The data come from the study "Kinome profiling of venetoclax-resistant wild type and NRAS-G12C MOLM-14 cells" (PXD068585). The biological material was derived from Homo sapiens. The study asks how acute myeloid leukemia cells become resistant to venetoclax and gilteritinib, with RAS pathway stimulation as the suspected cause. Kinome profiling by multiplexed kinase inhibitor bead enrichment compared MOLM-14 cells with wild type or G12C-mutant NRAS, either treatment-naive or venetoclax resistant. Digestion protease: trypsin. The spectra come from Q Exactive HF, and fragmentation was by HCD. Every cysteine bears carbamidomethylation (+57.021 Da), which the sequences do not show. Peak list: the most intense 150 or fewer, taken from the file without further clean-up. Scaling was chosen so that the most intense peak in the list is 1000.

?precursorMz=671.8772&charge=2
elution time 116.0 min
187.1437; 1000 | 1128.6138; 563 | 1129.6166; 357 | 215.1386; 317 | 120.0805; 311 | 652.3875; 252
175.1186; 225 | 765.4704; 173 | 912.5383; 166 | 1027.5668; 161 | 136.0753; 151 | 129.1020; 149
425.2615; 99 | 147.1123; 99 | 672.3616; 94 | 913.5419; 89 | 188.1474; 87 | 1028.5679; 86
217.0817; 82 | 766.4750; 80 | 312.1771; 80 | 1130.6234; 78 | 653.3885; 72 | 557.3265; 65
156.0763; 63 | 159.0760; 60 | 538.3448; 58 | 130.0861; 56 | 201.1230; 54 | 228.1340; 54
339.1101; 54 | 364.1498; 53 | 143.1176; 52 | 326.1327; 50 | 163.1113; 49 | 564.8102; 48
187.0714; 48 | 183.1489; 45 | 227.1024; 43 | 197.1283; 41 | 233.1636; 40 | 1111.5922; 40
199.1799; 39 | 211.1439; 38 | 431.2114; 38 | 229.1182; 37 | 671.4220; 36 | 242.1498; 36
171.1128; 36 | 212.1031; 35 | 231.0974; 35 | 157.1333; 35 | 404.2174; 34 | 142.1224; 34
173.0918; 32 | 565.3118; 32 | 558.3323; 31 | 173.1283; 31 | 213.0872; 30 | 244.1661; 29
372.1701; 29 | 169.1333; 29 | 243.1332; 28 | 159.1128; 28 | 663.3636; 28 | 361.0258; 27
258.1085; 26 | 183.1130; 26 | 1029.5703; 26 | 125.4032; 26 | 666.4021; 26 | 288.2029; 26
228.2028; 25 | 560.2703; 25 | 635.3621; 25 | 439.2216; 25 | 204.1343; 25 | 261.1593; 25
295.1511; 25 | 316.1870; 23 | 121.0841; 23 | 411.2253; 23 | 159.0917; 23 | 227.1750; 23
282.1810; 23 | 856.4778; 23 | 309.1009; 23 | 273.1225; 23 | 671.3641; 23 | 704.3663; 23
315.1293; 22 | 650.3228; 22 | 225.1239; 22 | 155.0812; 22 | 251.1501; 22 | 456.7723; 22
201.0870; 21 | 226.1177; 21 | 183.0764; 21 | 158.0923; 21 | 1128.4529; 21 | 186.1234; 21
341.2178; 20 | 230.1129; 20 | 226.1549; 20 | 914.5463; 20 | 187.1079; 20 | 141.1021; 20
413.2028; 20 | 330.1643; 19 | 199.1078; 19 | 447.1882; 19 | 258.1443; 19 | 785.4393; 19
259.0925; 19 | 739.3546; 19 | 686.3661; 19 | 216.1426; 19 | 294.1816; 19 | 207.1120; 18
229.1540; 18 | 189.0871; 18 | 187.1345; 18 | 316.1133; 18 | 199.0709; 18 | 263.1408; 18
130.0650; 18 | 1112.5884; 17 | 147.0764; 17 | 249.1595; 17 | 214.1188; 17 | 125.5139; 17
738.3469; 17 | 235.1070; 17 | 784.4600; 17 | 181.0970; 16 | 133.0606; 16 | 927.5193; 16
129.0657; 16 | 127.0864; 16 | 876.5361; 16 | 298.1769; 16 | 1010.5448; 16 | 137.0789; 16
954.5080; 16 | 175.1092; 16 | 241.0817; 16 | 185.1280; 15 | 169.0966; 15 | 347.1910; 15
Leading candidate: TITDFINILHR
Match confidence: 99%
Lower-ranked matches: -
Formula: C61H99N17O17; Calculated monoisotopic mass: 1341.7405 Da; Mass error: -0.5 ppm; Cleavages seen: 9 of 10; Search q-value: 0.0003
Peaks accounted for:
187.1437	a2
1128.6138	y9
1129.6166	y9 isotope
215.1386	b2
120.0805	imm(F)
652.3875	y5
175.1186	y1
765.4704	y6
912.5383	y7
1027.5668	y8
425.2615	y3
913.5419	y7 isotope
188.1474	a2 isotope
1028.5679	y8 isotope
217.0817	internal TD
766.4750	y6 isotope
312.1771	y2
1130.6234	y9 2nd isotope
653.3885	y5 isotope
538.3448	y4
228.1340	internal IN
364.1498	internal TDF
564.8102	y9^2+
197.1283	b2-H2O
233.1636	internal FI-CO
1111.5922	y9-NH3
199.1799	internal IL-CO
431.2114	b4
565.3118	y9^2+ isotope
663.3636	parent-NH3^2+
1029.5703	y8 2nd isotope
560.2703	b5-H2O
635.3621	y5-NH3
261.1593	internal FI
295.1511	y2-NH3
316.1870	b3
121.0841	imm(F) isotope
227.1750	internal IL
251.1501	internal LH
456.7723	y7^2+
158.0923	y1-NH3
341.2178	internal INI
914.5463	y7 2nd isotope
413.2028	b4-H2O
330.1643	internal ITD
216.1426	b2 isotope
189.0871	internal TD-CO
199.0709	internal TD-H2O
1112.5884	y9-NH3 isotope
298.1769	b3-H2O
1010.5448	y8-NH3